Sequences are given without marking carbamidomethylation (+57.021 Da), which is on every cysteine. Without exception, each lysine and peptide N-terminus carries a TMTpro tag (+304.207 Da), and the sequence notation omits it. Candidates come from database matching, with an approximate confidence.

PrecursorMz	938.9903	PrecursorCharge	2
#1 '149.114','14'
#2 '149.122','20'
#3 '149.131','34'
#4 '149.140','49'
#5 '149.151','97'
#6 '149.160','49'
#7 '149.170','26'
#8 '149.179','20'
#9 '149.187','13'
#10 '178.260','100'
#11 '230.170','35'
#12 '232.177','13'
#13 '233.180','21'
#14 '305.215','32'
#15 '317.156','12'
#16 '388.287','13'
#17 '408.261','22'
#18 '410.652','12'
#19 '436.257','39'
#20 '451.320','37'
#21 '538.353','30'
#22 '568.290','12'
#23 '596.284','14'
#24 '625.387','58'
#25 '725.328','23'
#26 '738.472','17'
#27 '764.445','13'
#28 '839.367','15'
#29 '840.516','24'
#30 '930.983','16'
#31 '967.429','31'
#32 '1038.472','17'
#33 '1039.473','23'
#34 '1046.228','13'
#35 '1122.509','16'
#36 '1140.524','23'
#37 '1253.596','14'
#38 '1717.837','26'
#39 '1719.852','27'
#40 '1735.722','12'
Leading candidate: MCENQATISSK
Est. probability: 0.99
Close rivals: -
Calculated monoisotopic mass: 1875.9680 Da; Explained intensity: 33%; Bond coverage: 10 of 10; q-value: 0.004; Taxon: Mus musculus; Cleavage: one end was not made by the enzyme
Ions assigned: 451.320: y1, 538.353: y2, 625.387: y3, 738.472: y4, 436.257: b1, 596.284: b2, 725.328: b3, 839.367: b4, 967.429: b5, 1038.472: b6, 1122.509: b7-NH3, 408.261: a1, 568.290: a2, 305.215: cleaved tag

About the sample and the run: Source organism: Mus musculus. Proteins were subjected to digestion with trypsin. Instrument: Orbitrap Fusion Lumos; fragmentation: HCD.